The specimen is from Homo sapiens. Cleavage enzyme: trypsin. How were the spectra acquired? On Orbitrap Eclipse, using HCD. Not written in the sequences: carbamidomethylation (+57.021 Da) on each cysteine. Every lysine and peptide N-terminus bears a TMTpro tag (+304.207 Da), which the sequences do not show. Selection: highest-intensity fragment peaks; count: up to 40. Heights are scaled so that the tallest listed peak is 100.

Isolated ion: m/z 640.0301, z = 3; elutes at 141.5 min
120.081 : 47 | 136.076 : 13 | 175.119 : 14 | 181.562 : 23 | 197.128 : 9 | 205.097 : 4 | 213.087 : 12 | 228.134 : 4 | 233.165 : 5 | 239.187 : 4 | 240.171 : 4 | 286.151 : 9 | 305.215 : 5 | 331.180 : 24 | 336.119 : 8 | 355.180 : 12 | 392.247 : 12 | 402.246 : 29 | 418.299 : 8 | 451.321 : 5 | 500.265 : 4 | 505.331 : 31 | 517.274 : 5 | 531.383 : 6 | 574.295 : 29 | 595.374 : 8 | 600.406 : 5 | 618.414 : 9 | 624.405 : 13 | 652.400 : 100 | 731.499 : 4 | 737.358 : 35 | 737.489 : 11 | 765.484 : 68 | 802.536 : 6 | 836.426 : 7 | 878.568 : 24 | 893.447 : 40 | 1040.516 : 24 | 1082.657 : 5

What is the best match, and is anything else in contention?
SLFILFGVYGDVQR (near certain, 99%)

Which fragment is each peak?
120.081: immonium F
136.076: immonium Y
175.119: y1+
205.097: internal FG
228.134: internal VQ
286.151: y2-NH3+
305.215: tag ion
336.119: internal YGD
392.247: b1+
402.246: y3+
505.331: b2+
517.274: y4+
574.295: y5+
624.405: a3+
652.400: b3+
737.358: y6+
737.489: a4+
765.484: b4+
836.426: y7+
878.568: b5+
893.447: y8+
1040.516: y9+
1082.657: b7+

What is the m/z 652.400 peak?
The ion b3+ gives the peak at m/z 652.400; it corresponds to the first 3 residues (SLF), charge 1+.

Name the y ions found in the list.
y1, y3, y4, y5, y6, y7, y8 and y9.